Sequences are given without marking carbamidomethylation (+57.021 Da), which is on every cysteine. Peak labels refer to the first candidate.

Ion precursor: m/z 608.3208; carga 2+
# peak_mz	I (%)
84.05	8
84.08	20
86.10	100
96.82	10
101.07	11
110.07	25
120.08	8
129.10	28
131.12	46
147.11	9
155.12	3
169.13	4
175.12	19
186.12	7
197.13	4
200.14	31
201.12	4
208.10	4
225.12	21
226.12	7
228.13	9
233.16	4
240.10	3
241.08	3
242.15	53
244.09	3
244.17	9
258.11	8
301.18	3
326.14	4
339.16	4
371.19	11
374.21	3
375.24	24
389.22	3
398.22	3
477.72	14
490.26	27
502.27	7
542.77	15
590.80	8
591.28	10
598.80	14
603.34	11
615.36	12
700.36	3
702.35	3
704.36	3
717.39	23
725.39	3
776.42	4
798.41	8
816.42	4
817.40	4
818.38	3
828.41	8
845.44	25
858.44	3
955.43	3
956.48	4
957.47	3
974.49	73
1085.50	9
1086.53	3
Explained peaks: y1 at 175.12, y3 at 375.24, y4 at 490.26, y5 at 603.34, y6 at 717.39, y7 at 845.44, y8 at 974.49, b2 at 242.15, b3 at 371.19, y6-NH3 at 700.36, y7-NH3 at 828.41, y8-H2O at 956.48, y8-NH3 at 957.47, y9-H2O 2+ at 542.77, b2-NH3 at 225.12, int(NI-CO) at 200.14, int(SL) at 201.12, int(NI) at 228.13, int(QE-H2O) at 240.10, int(QE) at 258.11, Imm-E-H2O at 84.05, Imm-L/I at 86.10, Imm-Q at 101.07
Proposed peptide: LQEQNIDSLR - firm
Calculated mass: 1214.6255 Da; Error: +1.3 ppm; Protein's organism: Escherichia coli; Measured neutral mass: 1214.627 Da

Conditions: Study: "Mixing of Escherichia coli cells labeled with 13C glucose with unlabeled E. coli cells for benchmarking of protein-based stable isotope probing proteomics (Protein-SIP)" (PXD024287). Material from Escherichia coli was analysed. Sample conditions: strain: K-12; material: cell pellet; medium: M9 minimal medium with glucose. For digestion, trypsin was used. Data were collected with HCD fragmentation on Q Exactive Plus.